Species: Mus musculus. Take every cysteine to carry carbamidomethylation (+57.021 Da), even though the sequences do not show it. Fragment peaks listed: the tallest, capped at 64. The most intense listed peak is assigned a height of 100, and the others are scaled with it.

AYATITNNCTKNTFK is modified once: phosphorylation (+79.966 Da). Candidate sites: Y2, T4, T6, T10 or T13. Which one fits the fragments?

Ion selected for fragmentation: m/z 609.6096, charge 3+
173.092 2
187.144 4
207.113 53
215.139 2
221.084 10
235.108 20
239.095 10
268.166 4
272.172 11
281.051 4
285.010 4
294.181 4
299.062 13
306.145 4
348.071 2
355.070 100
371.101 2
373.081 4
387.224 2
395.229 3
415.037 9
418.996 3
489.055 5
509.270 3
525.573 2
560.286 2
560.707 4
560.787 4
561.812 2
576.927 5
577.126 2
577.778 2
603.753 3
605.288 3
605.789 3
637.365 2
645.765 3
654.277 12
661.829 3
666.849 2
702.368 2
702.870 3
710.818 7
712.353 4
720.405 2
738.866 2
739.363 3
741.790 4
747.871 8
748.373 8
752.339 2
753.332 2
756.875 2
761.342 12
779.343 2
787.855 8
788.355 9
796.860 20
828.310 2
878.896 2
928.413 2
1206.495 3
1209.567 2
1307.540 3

Modified at T10: AYATITNNCT[Phospho]KNTFK. Judged by y3 at 395.229, y4 at 509.270 and y5 at 637.365, the fit is to T10 and not to T13. The signal assigned to y9^2+ at 603.753 and y9 at 1206.495 is compatible with T10 and not with T6. Compatible with y9^2+ at 603.753, y10^2+ at 654.277 and y11^2+ at 710.818: T10. Not compatible: T4.

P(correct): 98%
Identified fragments: 173.09 int(AT); 187.14 int(TI-CO); 207.11 a2; 215.14 int(TI); 235.11 b2; 294.18 y2; 306.15 b3; 387.22 int(ATIT); 395.23 y3; 509.27 y4; 603.75 y9^2+; 605.29 y10-H3PO4^2+; 605.79 y10-H3PO4^2+ M+1; 637.37 y5; 645.77 y10-NH3^2+; 654.28 y10^2+; 661.83 y11-H3PO4^2+; 710.82 y11^2+; 712.35 y12-H3PO4^2+; 720.41 y6-H3PO4; 747.87 y13-H3PO4^2+; 748.37 y13-H3PO4^2+ M+1; 752.34 y12-H2O^2+; 761.34 y12^2+; 787.86 y13-H2O^2+; 788.36 y13-NH3^2+; 796.86 y13^2+; 1206.50 y9; 1209.57 y10-H3PO4; 1307.54 y10